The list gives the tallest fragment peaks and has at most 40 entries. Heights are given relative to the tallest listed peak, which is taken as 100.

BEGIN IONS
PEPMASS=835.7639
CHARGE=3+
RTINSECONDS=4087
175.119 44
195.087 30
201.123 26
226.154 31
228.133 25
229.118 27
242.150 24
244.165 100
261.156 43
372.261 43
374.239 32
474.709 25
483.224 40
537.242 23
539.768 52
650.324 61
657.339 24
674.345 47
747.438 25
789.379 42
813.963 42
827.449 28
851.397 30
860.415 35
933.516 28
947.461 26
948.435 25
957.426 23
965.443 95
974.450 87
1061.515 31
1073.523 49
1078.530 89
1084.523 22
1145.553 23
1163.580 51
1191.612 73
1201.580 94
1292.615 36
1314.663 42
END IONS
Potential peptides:
1) GHLDNISNNLLIGAVNADNGEINK | 0.99
Formula: C105H173N33O38 | Error: +3.2 ppm | Intensity explained: 66%
Explained peaks: 195.087 [b2], 201.123 [IS internal], 228.133 [NI internal], 229.118 [LD internal], 242.150 [IGA internal], 261.156 [y2], 374.239 [y3], 474.709 [b9-NH3(2+)], 483.224 [b9(2+)], 537.242 [b5], 539.768 [b10(2+)], 650.324 [b6], 674.345 [y6], 789.379 [y7], 851.397 [b8], 860.415 [y8], 957.426 [y9-NH3], 965.443 [b9], 974.450 [y9], 1073.523 [y10], 1078.530 [b10], 1191.612 [b11], 1201.580 [y12], 1314.663 [y13]

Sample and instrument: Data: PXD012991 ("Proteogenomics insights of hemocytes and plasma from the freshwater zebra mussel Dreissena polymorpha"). Sampled organism(s): Dreissena polymorpha. Protease for the digest: trypsin. Instrument used: Q Exactive.